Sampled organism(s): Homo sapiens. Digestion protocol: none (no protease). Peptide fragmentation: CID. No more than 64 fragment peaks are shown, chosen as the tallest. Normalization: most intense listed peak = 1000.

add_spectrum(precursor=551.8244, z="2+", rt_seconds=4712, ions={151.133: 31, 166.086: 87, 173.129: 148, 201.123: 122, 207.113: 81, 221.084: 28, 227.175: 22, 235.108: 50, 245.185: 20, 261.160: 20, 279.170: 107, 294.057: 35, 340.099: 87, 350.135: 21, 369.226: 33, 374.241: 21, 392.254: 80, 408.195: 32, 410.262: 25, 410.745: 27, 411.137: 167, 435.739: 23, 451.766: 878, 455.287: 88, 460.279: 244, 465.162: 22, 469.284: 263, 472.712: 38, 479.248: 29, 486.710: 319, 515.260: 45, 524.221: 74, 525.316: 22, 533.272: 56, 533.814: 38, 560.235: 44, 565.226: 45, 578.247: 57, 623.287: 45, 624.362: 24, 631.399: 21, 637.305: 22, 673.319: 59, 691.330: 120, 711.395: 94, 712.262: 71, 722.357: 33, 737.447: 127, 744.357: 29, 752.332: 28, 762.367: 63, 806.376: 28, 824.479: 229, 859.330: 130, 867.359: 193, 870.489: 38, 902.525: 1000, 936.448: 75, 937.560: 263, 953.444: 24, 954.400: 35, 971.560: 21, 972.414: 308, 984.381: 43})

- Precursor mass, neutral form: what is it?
  1101.634 Da = 2 × (m/z − 1.00728).

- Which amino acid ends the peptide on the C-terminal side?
  F, that is, phenylalanine.

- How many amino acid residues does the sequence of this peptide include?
  It contains 9 residues.

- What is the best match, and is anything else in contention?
  TVPRAWLLF, 99%

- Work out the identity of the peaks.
  y1 (166.086); a2 (173.129); b2 (201.123); int LL (227.175); y2-H2O (261.160); y2 (279.170); y3-H2O (374.241); y3 (392.254); y7++ (451.766); b8-H2O++ (460.279); b8++ (469.284); b5 (525.316); int PRAWL (624.362); b6 (711.395); int PRAWLL (737.447); b7 (824.479); y7 (902.525); b8 (937.560)